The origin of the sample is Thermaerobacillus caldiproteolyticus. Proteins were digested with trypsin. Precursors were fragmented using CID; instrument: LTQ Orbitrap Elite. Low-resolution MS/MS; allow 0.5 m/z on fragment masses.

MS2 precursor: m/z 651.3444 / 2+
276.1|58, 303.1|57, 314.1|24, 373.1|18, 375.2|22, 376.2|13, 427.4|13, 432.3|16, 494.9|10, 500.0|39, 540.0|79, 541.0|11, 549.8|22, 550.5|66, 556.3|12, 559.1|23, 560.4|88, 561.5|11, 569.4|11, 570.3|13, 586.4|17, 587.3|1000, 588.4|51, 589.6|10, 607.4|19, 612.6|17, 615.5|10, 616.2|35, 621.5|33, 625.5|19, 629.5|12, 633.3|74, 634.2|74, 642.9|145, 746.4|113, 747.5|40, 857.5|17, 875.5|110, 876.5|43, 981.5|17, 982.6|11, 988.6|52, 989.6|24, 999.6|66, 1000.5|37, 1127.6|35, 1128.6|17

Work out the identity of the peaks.
y2 (303.1), b3 (314.1), y3 (432.3), b5 (556.3), y4 (560.4), y4 isotope (561.5), y6 (746.4), y6 isotope (747.5), y7 (875.5), y7 isotope (876.5), y8 (988.6), y8 isotope (989.6), b9 (999.6), b9 isotope (1000.5), b10 (1127.6), b10 isotope (1128.6)

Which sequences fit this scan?
1. ANQLEGEKEKR | firm, 99%